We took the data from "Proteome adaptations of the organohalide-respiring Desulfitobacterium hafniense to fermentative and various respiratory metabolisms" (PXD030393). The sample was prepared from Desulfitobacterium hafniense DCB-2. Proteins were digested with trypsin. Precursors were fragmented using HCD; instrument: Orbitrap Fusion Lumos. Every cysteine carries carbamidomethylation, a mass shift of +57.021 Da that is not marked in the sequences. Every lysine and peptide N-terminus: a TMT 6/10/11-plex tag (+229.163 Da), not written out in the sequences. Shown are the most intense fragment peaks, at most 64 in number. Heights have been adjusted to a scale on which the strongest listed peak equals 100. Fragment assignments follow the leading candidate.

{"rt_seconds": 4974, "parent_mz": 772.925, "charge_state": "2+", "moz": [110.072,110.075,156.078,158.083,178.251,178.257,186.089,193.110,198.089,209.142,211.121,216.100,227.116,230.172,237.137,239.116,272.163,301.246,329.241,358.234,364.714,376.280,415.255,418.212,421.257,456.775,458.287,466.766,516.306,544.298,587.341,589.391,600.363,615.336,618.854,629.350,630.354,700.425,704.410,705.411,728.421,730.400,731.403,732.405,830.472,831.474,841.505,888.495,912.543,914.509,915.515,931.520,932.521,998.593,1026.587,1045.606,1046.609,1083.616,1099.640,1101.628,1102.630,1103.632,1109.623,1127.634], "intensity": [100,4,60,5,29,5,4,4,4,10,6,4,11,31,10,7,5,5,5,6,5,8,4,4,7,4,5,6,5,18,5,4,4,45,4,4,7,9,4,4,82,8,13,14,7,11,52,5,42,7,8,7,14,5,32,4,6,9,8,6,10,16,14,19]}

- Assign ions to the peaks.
  110.072: immonium H; 186.089: internal AN; 198.089: internal NT-H2O; 209.142: internal HV-CO; 211.121: internal TH-CO; 216.100: internal NT; 230.172: intact tag; 237.137: internal HV; 239.116: internal TH; 358.234: b1; 415.255: b2; 418.212: y3; 516.306: a3; 544.298: b3; 587.341: a4; 615.336: b4; 700.425: a5; 728.421: b5; 841.505: b6; 912.543: b7; 998.593: a8; 1026.587: b8; 1099.640: a9; 1109.623: b9-H2O; 1127.634: b9

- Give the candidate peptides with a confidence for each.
  QGEALLANTHVY
Confidence in the match: confident, 99%

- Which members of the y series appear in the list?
  y3.

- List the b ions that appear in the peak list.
  b1, b2, b3, b4, b5, b6, b7, b8 and b9.